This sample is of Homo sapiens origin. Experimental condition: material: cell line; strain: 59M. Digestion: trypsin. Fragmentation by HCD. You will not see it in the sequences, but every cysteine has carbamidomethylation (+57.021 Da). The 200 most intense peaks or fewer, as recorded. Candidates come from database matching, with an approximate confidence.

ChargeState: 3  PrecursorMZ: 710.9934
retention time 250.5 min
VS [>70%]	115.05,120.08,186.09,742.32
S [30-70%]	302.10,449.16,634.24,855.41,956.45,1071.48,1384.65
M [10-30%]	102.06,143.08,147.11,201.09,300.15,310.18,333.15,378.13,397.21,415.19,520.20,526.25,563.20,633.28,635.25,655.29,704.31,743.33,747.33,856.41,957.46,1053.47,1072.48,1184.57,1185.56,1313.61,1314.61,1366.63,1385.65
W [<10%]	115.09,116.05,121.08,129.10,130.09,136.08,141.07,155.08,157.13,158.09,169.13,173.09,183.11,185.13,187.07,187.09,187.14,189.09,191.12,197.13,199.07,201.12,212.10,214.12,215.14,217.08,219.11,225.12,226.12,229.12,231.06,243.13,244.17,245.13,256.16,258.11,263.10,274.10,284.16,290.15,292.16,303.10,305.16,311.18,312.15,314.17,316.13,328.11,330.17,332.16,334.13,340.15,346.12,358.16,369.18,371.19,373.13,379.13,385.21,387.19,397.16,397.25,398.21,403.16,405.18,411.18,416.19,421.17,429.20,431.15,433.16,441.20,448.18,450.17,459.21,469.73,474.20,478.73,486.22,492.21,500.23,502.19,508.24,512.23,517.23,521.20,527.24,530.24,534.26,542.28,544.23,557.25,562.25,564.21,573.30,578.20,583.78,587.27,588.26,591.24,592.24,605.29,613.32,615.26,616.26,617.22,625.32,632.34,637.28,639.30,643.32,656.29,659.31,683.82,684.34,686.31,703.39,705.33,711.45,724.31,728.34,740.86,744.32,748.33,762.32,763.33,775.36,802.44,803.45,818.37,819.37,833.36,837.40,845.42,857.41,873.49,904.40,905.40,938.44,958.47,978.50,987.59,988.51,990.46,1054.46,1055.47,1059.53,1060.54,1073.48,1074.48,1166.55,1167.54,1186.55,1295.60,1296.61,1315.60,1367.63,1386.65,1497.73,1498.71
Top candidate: [Carbamyl]-AAFDDAIAELDTLSEESYK
Est. probability: 99%
Other possibilities: none found
Elemental formula: C92H139N21O37
Matched intensity: 80%
Backbone bonds with an ion: 18 of 18
Protein's organism: Homo sapiens
Neutral mass: 2129.958 Da
Interpreted peaks:
* 102.06 = imm(E)
* 115.05 = b1
* 116.05 = b1 13C
* 120.08 = imm(F)
* 121.08 = imm(F) 13C
* 129.10 = y1-H2O
* 130.09 = y1-NH3
* 136.08 = imm(Y)
* 147.11 = y1
* 157.13 = AI-CO internal
* 158.09 = a2
* 173.09 = AE-CO internal
* 183.11 = LS-H2O internal
* 185.13 = AI internal
* 186.09 = b2
* 187.07 = DA internal
* 187.09 = b2 13C
* 187.14 = TL-CO internal
* 189.09 = DT-CO internal
* 191.12 = AF-CO internal
* 197.13 = TL-H2O internal
* 199.07 = DT-H2O internal
* 201.09 = AE internal
* 201.12 = LS internal
* 215.14 = TL internal
* 217.08 = DT internal
* 219.11 = AF internal
* 225.12 = EL-H2O internal
* 229.12 = LD internal
* 231.06 = DD internal
* 243.13 = EL internal
* 256.16 = AIA internal
* 263.10 = FD internal
* 292.16 = y2-H2O
* 300.15 = DAI internal
* 302.10 = DDA internal
* 303.10 = DDA internal 13C
* 305.16 = a3
* 310.18 = y2
* 311.18 = y2 13C
* 312.15 = LDT-H2O internal
* 314.17 = IAE internal
* 328.11 = SEE-H2O internal
* 330.17 = LDT internal
* 333.15 = b3
* 340.15 = ELD-H2O internal
* 346.12 = SEE internal
* 358.16 = ELD internal
* 371.19 = DAIA internal
* 378.13 = FDD internal
* 379.13 = FDD internal 13C
* 385.21 = AIAE internal
* 397.21 = y3
* 398.21 = y3 13C
* 429.20 = AELD internal
* 433.16 = SEES internal
* 448.18 = b4
* 449.16 = AFDD internal
* 450.17 = AFDD internal 13C
* 459.21 = ELDT internal
* 469.73 = y8-H2O++
* 478.73 = y8++
* 508.24 = y4-H2O
* 526.25 = y4
* 527.24 = y9-H2O++
* 563.20 = b5
* 564.21 = b5 13C
* 583.78 = y10-H2O++
* 634.24 = b6
* 635.25 = b6 13C
* 637.28 = y5-H2O
* 655.29 = y5
* 656.29 = y5 13C
* 683.82 = y12-H2O++
* 724.31 = y6-H2O
* 742.32 = y6
* 743.33 = y6 13C
* 744.32 = y6 13C2
* 747.33 = b7
* 748.33 = b7 13C
* 818.37 = b8
* 819.37 = b8 13C
* 837.40 = y7-H2O
* 855.41 = y7
* 856.41 = y7 13C
* 857.41 = y7 13C2
* 938.44 = y8-H2O
* 956.45 = y8
* 957.46 = y8 13C
* 958.47 = y8 13C2
* 1053.47 = y9-H2O
* 1071.48 = y9
* 1072.48 = y9 13C
* 1073.48 = y9 13C2
* 1074.48 = y9 13C3
* 1166.55 = y10-H2O
* 1184.57 = y10
* 1185.56 = y10 13C
* 1295.60 = y11-H2O
* 1296.61 = y11-H2O 13C
* 1313.61 = y11
* 1314.61 = y11 13C
* 1315.60 = y11 13C2
* 1366.63 = y12-H2O
* 1367.63 = y12-H2O 13C
* 1384.65 = y12
* 1385.65 = y12 13C
* 1386.65 = y12 13C2
* 1497.73 = y13